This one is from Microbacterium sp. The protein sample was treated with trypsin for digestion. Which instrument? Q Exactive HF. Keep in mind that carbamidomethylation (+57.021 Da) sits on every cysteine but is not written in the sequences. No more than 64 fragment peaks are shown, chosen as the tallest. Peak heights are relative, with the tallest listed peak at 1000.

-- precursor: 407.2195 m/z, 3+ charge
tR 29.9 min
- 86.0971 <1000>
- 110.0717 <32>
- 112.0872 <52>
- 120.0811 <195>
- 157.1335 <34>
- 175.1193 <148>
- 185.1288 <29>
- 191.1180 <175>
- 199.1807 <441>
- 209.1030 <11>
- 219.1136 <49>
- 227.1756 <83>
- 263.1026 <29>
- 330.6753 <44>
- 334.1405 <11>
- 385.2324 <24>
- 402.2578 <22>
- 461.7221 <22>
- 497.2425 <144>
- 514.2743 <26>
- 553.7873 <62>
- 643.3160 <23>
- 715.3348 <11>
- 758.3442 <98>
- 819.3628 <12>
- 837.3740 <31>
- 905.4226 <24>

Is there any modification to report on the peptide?
No, nothing to report.

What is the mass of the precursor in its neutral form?
M = (m/z − 1.00728) × 3 = 1218.637 Da.

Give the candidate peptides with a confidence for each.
{"IIAFDEEARR": "99%"}

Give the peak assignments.
L/I immonium	86.0971
R-NH3 immonium	112.0872
F immonium	120.0811
int(IA-CO)	157.1335
y1	175.1193
int(IA)	185.1288
int(AF-CO)	191.1180
a2	199.1807
int(AF)	219.1136
b2	227.1756
int(FD)	263.1026
y5++	330.6753
int(AFD)	334.1405
y3-NH3	385.2324
y3	402.2578
y7++	461.7221
y8++	497.2425
y4-NH3	514.2743
y9++	553.7873
y5-NH3	643.3160
y6-NH3	758.3442